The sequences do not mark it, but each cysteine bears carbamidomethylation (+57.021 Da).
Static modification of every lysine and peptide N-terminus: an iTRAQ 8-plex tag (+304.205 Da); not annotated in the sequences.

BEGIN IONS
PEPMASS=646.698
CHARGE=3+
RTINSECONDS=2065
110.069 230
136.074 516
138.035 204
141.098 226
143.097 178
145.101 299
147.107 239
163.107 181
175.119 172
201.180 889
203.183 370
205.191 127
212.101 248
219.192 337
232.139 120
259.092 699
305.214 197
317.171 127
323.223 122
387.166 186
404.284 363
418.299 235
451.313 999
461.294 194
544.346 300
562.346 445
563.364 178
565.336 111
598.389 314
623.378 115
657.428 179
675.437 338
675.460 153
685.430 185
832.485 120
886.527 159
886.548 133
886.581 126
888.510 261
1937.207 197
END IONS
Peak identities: 136.074 immonium Y; 305.214 intact tag; 404.284 b1; 451.313 y1; 461.294 b2; 544.346 b3-H2O; 562.346 b3; 598.389 y2; 657.428 b4-H2O; 675.437 b4; 685.430 y3; 832.485 y4; 886.527 b6
Top hit: VGTLPNYGFSFK
Certainty: 0.99
Alternatives: -
Modifications: only the fixed ones
Elemental formula: C78[13C]14H140N20[15N]2O23
Calculated mass: 1937.0872 Da
Bonds covered: 9 of 11
Observed mass: 1937.072 Da
Stretches of unproven order: P5-N6, Y7-G8

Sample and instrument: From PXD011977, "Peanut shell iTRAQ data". Taxonomy: Arachis hypogaea. Sample details: run type: fraction series; material: shell; extract: high-pH reversed-phase peptide fraction; itraq channels: mixed treatment conditions. Digestion protease: trypsin. Acquisition was done on TripleTOF 5600.